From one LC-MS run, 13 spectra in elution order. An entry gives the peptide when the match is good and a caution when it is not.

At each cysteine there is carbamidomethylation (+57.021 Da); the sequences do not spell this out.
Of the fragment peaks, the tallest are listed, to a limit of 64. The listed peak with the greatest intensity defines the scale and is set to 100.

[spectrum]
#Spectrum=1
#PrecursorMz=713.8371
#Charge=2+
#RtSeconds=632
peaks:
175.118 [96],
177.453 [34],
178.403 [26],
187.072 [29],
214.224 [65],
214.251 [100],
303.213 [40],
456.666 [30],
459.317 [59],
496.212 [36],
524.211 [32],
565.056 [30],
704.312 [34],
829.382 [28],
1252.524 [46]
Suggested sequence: DAEAHAEEDRKR (strong, 90%)
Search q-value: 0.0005; Taxon: Mycobacterium tuberculosis; Precursor neutral mass: 1425.660 Da
Peak identities: 175.118 y1, 459.317 y3, 303.213 y2, 496.212 a5, 524.211 b5, 187.072 b2

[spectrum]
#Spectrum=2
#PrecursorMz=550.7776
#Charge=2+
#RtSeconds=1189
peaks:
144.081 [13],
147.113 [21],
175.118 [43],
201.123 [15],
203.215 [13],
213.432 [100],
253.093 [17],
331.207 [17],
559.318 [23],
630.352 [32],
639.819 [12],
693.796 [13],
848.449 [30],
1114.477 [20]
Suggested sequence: FADHAVEVGR (strong, 90%)
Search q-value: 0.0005; Taxon: Mycobacterium tuberculosis; Precursor neutral mass: 1099.541 Da
Peak identities: 175.118 y1, 630.352 y6, 559.318 y5, 331.207 y3

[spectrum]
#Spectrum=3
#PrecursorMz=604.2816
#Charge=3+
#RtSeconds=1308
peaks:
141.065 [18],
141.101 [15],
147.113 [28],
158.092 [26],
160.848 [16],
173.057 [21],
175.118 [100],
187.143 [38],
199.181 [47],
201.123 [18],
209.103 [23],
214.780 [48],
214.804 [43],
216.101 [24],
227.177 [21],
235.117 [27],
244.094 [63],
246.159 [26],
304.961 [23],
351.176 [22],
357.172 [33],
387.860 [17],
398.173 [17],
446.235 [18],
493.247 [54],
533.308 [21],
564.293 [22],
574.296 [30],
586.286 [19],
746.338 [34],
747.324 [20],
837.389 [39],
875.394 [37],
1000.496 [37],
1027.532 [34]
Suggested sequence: HAAAAAAGTDVEGDGAAEAR (very strong, 99%)
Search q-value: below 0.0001; Taxon: Mycobacterium tuberculosis; Precursor neutral mass: 1809.823 Da
Peak identities: 175.118 y1, 244.094 int(DGA), 493.247 b6, 837.389 b10, 875.394 y9, 746.338 y8, 574.296 y6, 158.092 y1-NH3, 246.159 y2, 209.103 b2, 564.293 b7, 351.176 b4, 446.235 y4

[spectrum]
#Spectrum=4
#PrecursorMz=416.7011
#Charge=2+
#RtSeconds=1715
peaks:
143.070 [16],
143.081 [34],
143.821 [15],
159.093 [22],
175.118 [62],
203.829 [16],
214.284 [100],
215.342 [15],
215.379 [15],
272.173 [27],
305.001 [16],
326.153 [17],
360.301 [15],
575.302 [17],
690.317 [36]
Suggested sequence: AADWVDR (very strong, 98%)
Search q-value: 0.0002; Taxon: Mycobacterium tuberculosis; Precursor neutral mass: 831.388 Da
Peak identities: 175.118 y1, 690.317 y5, 143.081 b2, 159.093 imm. W, 575.302 y4

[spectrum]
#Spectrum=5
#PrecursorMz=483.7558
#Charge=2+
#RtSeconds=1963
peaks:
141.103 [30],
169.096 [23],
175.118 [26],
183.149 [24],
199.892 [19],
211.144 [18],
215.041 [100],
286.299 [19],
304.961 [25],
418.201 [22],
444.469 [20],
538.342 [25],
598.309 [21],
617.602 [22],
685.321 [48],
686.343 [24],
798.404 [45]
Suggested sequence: APLSYPYR (very strong, 99%)
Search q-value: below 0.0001; Taxon: Mycobacterium tuberculosis; Precursor neutral mass: 965.497 Da
Peak identities: 685.321 y5, 798.404 y6, 141.103 a2, 175.118 y1, 183.149 int(PL-CO), 169.096 b2, 418.201 y3-NH3, 598.309 y4, 211.144 int(PL)

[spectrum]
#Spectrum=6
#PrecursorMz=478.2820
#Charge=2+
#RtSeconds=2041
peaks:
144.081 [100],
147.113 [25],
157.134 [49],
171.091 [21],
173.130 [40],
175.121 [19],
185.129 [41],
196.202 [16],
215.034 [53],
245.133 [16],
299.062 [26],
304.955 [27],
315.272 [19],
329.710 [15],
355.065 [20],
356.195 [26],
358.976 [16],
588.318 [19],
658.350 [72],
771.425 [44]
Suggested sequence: LAIGEVPTR (strong, 90%)
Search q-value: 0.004; Precursor neutral mass: 954.549 Da
Peak identities: 658.350 y6, 157.134 a2, 771.425 y7, 185.129 b2, 356.195 y3-NH3, 175.121 y1

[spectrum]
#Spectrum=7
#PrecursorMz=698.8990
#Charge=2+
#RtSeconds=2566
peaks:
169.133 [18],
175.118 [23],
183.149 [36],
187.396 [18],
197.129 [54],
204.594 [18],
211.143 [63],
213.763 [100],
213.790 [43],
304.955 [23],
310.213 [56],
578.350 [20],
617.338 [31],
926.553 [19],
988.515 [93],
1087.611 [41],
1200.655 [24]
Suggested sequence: VPLVGNSLGGGTAVR (strong, 90%)
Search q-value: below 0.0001; Taxon: Mycobacterium tuberculosis; Precursor neutral mass: 1395.783 Da
Peak identities: 988.515 y11, 211.143 int(PL), 310.213 b3, 197.129 b2, 183.149 int(PL-CO), 617.338 y7, 1200.655 y13, 175.118 y1, 169.133 a2

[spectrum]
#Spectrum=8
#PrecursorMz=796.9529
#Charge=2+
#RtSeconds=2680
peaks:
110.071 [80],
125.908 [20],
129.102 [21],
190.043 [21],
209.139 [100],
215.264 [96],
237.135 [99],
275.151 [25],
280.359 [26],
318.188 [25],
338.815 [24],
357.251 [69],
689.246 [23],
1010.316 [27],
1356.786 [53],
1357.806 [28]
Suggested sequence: HVVSVNGDTITLPLK (weak, 60%); or another sequence or form (weak, 40%)
Precursor neutral mass: 1591.891 Da
Peak identities: 209.139 a2, 237.135 b2, 110.071 imm. H, 357.251 y3, 1356.786 y13, 318.188 b3-H2O, 129.102 y1-H2O

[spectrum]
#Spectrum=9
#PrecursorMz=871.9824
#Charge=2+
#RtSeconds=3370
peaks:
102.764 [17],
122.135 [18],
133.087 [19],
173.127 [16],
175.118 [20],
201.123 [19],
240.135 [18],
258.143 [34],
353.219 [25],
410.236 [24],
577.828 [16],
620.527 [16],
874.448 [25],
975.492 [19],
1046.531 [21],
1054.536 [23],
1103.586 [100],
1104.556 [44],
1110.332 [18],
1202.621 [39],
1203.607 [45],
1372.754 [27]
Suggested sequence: GLSIGIVGATGQVGQVMR (strong, 90%)
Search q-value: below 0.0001; Taxon: Mycobacterium tuberculosis; Precursor neutral mass: 1741.950 Da
Peak identities: 1202.621 y12, 258.143 b3, 353.219 b4-H2O, 874.448 y8, 410.236 b5-H2O, 1046.531 y10, 175.118 y1, 975.492 y9, 201.123 int(LS), 240.135 b3-H2O, 173.127 int(LS-CO)

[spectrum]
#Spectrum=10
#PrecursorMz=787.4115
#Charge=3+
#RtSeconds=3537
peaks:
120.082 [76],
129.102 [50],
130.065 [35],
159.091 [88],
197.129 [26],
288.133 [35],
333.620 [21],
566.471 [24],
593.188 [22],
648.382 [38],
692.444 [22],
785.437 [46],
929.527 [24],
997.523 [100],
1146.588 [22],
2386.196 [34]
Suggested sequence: FSAADKPVIFWTPDHGAFVVR (weak, 60%); or another sequence or form (weak, 40%)
Precursor neutral mass: 2359.213 Da
Peak identities: 997.523 y9, 159.091 imm. W, 120.082 imm. F, 785.437 y7, 648.382 y6, 288.133 b3-H2O, 197.129 int(PV), 929.527 b9

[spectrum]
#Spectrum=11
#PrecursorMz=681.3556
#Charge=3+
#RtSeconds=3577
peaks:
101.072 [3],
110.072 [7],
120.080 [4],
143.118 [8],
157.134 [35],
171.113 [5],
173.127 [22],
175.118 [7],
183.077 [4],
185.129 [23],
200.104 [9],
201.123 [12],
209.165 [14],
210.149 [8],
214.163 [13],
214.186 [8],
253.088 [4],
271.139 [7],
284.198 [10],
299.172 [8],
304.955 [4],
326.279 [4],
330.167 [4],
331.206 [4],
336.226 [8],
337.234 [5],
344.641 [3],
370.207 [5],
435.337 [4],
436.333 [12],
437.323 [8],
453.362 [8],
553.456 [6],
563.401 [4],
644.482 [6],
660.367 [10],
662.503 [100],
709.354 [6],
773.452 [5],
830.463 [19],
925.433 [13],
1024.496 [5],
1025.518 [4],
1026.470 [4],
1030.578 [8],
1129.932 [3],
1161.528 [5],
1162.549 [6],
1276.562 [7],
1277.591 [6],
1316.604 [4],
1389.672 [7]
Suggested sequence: AIVAQAVLDHVTDEEYLR (strong, 90%)
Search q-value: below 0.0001; Taxon: Mycobacterium tuberculosis; Precursor neutral mass: 2041.045 Da
Peak identities: 157.134 a2, 185.129 b2, 925.433 y7, 284.198 b3, 299.172 int(VAQ), 175.118 y1, 1389.672 y11, 271.139 int(AQA), 110.072 imm. H, 709.354 y5, 370.207 int(VAQA), 1024.496 y8, 101.072 imm. Q

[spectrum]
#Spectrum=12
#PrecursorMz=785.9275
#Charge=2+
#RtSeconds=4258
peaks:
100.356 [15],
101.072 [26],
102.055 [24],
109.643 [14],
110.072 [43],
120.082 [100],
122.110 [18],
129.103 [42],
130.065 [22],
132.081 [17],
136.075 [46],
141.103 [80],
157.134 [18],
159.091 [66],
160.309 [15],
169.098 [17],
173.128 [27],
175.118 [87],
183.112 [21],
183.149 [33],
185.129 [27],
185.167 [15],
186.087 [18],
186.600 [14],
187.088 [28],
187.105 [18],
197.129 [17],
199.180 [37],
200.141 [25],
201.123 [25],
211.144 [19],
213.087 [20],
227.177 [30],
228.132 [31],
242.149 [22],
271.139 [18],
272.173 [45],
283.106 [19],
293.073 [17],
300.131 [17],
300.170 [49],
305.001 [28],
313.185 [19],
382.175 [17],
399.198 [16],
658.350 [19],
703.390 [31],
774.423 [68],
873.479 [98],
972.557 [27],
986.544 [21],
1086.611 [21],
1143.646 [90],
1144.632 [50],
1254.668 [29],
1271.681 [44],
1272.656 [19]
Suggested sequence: LWQGNVVATLAGWR (very strong, 99%)
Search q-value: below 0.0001; Precursor neutral mass: 1569.840 Da
Peak identities: 873.479 y8, 175.118 y1, 774.423 y7, 159.091 imm. W, 300.170 b2, 272.173 a2, 1271.681 y12, 703.390 y6, 1254.668 y12-NH3, 972.557 y9, 101.072 imm. Q, 242.149 int(LAG), 1086.611 y10, 313.185 int(NVV), 271.139 int(GNV), 300.131 int(QGN), 399.198 int(QGNV)

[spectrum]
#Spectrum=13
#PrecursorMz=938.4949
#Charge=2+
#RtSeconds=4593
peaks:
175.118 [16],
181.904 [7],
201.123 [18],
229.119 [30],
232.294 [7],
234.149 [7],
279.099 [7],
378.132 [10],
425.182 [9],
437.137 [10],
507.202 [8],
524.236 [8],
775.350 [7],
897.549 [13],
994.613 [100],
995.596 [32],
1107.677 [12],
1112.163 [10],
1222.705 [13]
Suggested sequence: VEYDFDLPPIQLTAVR (strong, 90%)
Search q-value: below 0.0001; Taxon: Mycobacterium tuberculosis; Precursor neutral mass: 1874.975 Da
Peak identities: 994.613 y9, 229.119 b2, 201.123 a2, 175.118 y1, 1222.705 y11, 897.549 y8, 1107.677 y10, 507.202 b4

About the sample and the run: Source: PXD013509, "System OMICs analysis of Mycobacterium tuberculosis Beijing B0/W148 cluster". The origin of the sample is Mycobacterium tuberculosis. Proteogenomic and multi-omics characterisation of Mycobacterium tuberculosis strain RUS_B0, a representative of the Beijing B0/W148 cluster, compared with reference strain H37Rv. Label-free proteomics of cultured cells was combined with genome and RNA-seq data to find expression differences, correct gene start sites and identify new genes; the H37Rv proteome came from a separate dataset. Sample details: material: cells; medium: Middlebrook 7H9 with OADC; extract: whole-cell lysate, in-gel trypsin digest. Protease for the digest: trypsin. The peptides were measured on Q Exactive.